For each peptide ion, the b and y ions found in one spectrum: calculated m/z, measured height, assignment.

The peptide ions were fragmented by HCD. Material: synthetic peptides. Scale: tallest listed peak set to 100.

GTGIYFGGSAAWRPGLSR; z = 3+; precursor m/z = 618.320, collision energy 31
159.076; 4 b2
175.119; 3 y1
216.098; 3 b3
262.151; 1 y2
329.182; 6 b4
436.248; 1 y7++
471.767; 1 y8++
492.245; 1 b5
507.286; 1 y9++
529.309; 4 y5
550.802; 1 y10++
579.312; 7 y11++
607.823; 55 y12++
639.314; 1 b6
681.357; 67 y13++
762.889; 100 y14++
819.431; 4 y15++
847.942; 12 y16++

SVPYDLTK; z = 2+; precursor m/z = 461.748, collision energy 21
147.113; 1 y1
187.108; 17 b2
248.160; 1 y2
284.160; 1 b3
361.245; 1 y3
368.697; 100 y6++
418.232; 1 y7++
476.271; 1 y4
639.335; 1 y5
736.388; 47 y6

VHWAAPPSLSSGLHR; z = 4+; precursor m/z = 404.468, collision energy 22
175.119; 4 y1
237.135; 12 b2
257.149; 1 y7+++
283.148; 6 b5++
285.161; 1 y5++
312.178; 4 y2
318.510; 5 y9+++
328.677; 7 y6++
331.674; 12 b6++
350.861; 68 y10+++
385.219; 4 y7++
423.716; 1 b8++
425.262; 1 y3
428.735; 15 y8++
477.262; 100 y9++
482.283; 6 y4
494.251; 26 b4
525.788; 34 y10++
565.288; 89 b5
567.291; 4 b11++
569.315; 8 y5
656.347; 18 y6
662.341; 4 b6
769.432; 6 y7
856.464; 8 y8

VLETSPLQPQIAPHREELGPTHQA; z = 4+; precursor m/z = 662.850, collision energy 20
213.160; 63 b2
218.114; 2 y2
342.202; 17 b3
355.172; 1 y3
443.250; 8 b4
457.897; 2 y12+++
481.576; 2 y13+++
519.271; 1 y14+++
530.282; 13 b5
553.273; 1 y5
569.286; 1 y10++
594.308; 60 y16+++
627.335; 5 b6
636.994; 5 y17+++
637.815; 1 y11++
674.689; 2 y18+++
680.369; 1 b18+++
686.342; 18 y12++
699.376; 1 b19+++
707.040; 100 y19+++
721.860; 12 y13++
723.378; 2 y7
736.050; 41 y20+++
740.419; 6 b7
769.733; 35 y21+++
778.402; 9 y14++
812.747; 68 y22+++
842.432; 2 y15++
850.442; 11 y23+++
868.477; 7 b8
890.958; 69 y16++
954.987; 3 y17++
1011.529; 1 y18++
1060.056; 5 y19++
1093.589; 1 b10
1103.572; 2 y20++

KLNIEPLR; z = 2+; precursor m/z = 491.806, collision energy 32
175.119; 20 y1
242.186; 10 b2
288.203; 1 y2
348.208; 1 b6++
356.229; 4 b3
385.256; 34 y3
427.758; 1 y7++
469.313; 3 b4
514.298; 27 y4
598.356; 5 b5
627.382; 26 y5
695.409; 1 b6
741.425; 100 y6
808.493; 2 b7
854.509; 61 y7

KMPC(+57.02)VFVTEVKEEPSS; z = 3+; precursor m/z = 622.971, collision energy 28
106.050; 59 y1
193.082; 13 y2
260.143; 18 b2
290.135; 60 y3
308.651; 7 b5++
382.185; 38 b6++
388.195; 2 y7++
431.719; 13 b7++
482.243; 14 b8++
503.240; 8 y9++
517.226; 33 b4
546.764; 7 b9++
616.295; 77 b5
660.346; 7 b11++
676.315; 35 y6
724.867; 11 b12++
763.363; 79 b6
775.383; 62 y7
789.389; 100 b13++
804.385; 7 y14++
837.915; 5 b14++
862.431; 44 b7
881.431; 28 b15++
904.426; 28 y8
963.479; 13 b8
1005.474; 50 y9
1092.522; 13 b9
1104.542; 10 y10
1191.590; 12 b10

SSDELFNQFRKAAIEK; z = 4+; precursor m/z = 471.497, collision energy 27
147.113; 20 y1
175.071; 32 b2
276.155; 5 y2
290.098; 4 b3
419.141; 5 b4
451.254; 18 y11+++
481.793; 9 y8++
488.949; 14 y12+++
531.963; 4 y13+++
532.225; 4 b5
545.822; 11 y9++
570.305; 31 y14+++
599.316; 18 y15+++
602.844; 61 y10++
676.378; 100 y11++
732.920; 70 y12++
797.441; 13 y13++

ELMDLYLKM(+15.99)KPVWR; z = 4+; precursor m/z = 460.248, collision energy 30
175.119; 20 y1
243.134; 6 b2
278.155; 4 y6+++
279.163; 36 y4++
343.211; 4 y5++
358.548; 3 y8+++
361.198; 17 y2
412.902; 25 y9+++
416.729; 13 y6++
450.597; 35 y10+++
480.776; 41 y7++
488.939; 76 y11+++
493.265; 3 b12+++
532.619; 54 y12+++
537.318; 50 y8++
557.319; 100 y4
618.850; 88 y9++
675.392; 38 y10++
685.414; 14 y5
732.905; 63 y11++
798.425; 4 y12++
832.450; 14 y6
960.545; 7 y7

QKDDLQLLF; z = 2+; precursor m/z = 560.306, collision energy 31
166.086; 100 y1
279.170; 83 y2
364.682; 40 b6++
421.224; 25 b7++
600.299; 28 b5
728.357; 85 b6
841.441; 78 b7

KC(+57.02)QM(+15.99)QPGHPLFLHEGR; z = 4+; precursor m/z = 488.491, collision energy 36
175.119; 11 y1
181.095; 2 y3++
232.140; 44 y2
249.625; 33 y4++
282.617; 10 b4++
289.133; 7 b2
306.167; 8 y5++
323.515; 5 y8+++
346.646; 2 b5++
361.183; 57 y3
369.202; 2 y9+++
379.701; 11 y6++
417.191; 14 b3
420.560; 7 y11+++
436.243; 16 y7++
484.769; 47 y8++
492.213; 13 b8++
498.242; 79 y4
540.739; 4 b9++
553.299; 6 y9++
564.227; 7 b4
581.809; 4 y10++
597.281; 9 b10++
611.326; 45 y5
630.336; 22 y11++
670.816; 6 b11++
692.285; 10 b5
758.394; 73 y6
846.360; 10 b7
871.478; 29 y7
968.531; 100 y8
983.419; 5 b8
1259.664; 2 y11